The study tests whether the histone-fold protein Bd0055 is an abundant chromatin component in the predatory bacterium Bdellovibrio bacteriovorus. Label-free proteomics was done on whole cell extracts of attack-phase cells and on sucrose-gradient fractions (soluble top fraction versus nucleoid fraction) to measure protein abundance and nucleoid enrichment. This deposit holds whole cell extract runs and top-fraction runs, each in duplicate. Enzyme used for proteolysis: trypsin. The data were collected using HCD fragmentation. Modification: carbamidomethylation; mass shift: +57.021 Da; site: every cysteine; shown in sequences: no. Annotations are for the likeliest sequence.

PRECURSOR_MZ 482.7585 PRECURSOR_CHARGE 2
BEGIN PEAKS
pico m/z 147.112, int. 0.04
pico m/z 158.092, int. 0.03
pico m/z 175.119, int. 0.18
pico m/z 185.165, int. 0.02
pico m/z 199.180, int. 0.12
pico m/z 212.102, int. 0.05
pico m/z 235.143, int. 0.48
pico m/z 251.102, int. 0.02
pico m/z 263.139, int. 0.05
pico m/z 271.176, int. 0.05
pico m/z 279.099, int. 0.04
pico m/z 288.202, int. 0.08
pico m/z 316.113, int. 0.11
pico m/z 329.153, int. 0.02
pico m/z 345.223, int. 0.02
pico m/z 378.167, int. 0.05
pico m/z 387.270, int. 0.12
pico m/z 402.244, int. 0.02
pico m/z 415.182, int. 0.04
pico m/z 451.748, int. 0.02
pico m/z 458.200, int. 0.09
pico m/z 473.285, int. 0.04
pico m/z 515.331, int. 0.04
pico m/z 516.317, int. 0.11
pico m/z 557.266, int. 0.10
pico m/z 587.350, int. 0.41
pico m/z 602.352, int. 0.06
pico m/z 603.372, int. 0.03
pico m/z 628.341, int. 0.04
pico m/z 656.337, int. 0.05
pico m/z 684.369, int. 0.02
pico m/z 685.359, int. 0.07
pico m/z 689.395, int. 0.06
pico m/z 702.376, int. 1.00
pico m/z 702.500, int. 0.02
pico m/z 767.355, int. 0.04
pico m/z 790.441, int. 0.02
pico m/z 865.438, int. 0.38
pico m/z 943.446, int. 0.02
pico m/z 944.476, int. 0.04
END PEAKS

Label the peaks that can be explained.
[(175.119, "y1 +R"), (288.202, "y2 +L"), (387.270, "y3 +V"), (516.317, "y4 +E"), (587.350, "y5 +A"), (702.376, "y6 +D"), (865.438, "y7 +Y"), (263.139, "b2 +VY"), (378.167, "b3 +D"), (158.092, "y1-NH3"), (271.176, "y2-NH3"), (684.369, "y6-H2O"), (235.143, "a2"), (251.102, "internal YD-CO"), (279.099, "internal YD"), (316.113, "internal DAE"), (415.182, "internal DAEV")]

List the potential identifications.
* VYDAEVLR (0.99)
Likely also present: RGDEVVTSSGILGR, 3+, precursor 482.60. Ions: b3 329.153, y3 345.223, b4 458.200, y5 515.331, b5 557.266, b6 656.337, y7 689.395, y8 790.441